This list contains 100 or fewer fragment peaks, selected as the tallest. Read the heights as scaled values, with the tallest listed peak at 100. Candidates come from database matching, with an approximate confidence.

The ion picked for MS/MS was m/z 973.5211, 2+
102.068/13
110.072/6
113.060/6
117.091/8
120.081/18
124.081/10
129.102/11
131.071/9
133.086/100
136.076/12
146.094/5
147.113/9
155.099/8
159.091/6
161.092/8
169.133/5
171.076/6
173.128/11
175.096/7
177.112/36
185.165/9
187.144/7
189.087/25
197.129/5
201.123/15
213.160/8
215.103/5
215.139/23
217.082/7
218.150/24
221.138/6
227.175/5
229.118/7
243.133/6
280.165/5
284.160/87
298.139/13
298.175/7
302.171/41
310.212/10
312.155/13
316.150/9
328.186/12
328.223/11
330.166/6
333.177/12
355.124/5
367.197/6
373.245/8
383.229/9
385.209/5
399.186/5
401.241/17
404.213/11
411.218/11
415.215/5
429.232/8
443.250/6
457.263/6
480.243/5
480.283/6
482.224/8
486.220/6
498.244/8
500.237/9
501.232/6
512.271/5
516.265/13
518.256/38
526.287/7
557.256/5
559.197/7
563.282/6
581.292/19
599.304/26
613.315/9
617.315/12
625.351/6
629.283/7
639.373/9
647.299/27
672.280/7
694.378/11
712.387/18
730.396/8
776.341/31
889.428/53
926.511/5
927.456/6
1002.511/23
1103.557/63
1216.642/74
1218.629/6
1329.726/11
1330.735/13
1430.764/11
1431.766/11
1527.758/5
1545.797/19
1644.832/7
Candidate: TSIVDTIITIIEENADAK (almost certain)
Modified residues: none; Precursor mass error: +1.1 ppm; Order not shown by the fragments: T1-S2
Peak assignments: 129.102 [y1-H2O]; 147.113 [y1]; 161.092 [a2]; 171.076 [b2-H2O]; 185.165 [int IV-CO]; 187.144 [int TI-CO]; 189.087 [b2]; 197.129 [int TI-H2O]; 201.123 [y2-NH3]; 213.160 [int IV]; 215.103 [int VD]; 215.139 [int TI]; 217.082 [int DT]; 218.150 [y2]; 227.175 [int II]; 243.133 [int IE]; 284.160 [b3-H2O]; 302.171 [b3]; 310.212 [int TII-H2O]; 312.155 [int DTI-H2O]; 316.150 [y3-NH3]; 328.186 [int IVD]; 328.223 [int TII]; 330.166 [int DTI]; 333.177 [y3]; 373.245 [a4]; 383.229 [b4-H2O]; 401.241 [b4]; 404.213 [y4]; 429.232 [int IVDT]; 443.250 [int DTII]; 457.263 [int TIIE]; 486.220 [int IEEN]; 501.232 [y5-NH3]; 516.265 [b5]; 518.256 [y5]; 599.304 [b6-H2O]; 617.315 [b6]; 629.283 [y6-H2O]; 647.299 [y6]; 712.387 [b7-H2O]; 730.396 [b7]; 776.341 [y7]; 889.428 [y8]; 926.511 [b9-H2O]; 1002.511 [y9]; 1103.557 [y10]; 1216.642 [y11]; 1329.726 [y12]; 1330.735 [y12 iso1]; 1430.764 [y13]; 1431.766 [y13 iso1]; 1545.797 [y14]

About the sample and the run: In terms of species, the sample is from Drosophila melanogaster. Proteins were digested with trypsin. Precursors were fragmented using HCD; instrument: Q Exactive.